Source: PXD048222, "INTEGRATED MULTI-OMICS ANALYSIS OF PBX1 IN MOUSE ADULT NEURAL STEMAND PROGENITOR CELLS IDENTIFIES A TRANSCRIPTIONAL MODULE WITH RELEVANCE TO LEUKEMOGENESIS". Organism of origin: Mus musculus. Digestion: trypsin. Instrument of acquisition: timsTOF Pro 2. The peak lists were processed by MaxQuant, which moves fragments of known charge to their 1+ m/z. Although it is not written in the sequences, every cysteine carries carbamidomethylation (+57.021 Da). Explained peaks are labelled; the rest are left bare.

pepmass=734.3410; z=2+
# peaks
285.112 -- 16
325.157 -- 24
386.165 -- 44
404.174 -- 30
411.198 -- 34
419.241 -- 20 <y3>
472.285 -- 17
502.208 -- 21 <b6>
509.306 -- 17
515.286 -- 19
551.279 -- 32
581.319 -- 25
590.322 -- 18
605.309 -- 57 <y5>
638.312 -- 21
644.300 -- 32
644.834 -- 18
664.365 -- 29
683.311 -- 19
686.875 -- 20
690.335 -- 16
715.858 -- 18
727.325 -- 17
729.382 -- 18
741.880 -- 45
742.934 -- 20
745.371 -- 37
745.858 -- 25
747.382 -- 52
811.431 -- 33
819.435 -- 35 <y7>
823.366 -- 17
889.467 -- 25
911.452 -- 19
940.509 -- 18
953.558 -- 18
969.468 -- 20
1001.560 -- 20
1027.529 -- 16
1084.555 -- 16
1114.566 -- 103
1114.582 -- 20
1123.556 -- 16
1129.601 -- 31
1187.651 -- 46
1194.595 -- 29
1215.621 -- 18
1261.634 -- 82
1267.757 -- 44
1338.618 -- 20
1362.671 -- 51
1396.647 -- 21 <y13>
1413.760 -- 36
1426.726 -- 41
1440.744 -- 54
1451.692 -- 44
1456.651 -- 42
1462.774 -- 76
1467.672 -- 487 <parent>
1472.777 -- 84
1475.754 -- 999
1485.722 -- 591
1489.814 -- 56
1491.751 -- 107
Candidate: AGGGCVM(ox)TIGEMLR (confidence 90%)
PTMs: oxidation on M7
Elemental formula: C58H102N18O20S3
Calculated monoisotopic mass: 1466.6680 Da
Precursor mass error: -0.4 ppm
Matched intensity: 16%
Precursor neutral mass: 1466.667 Da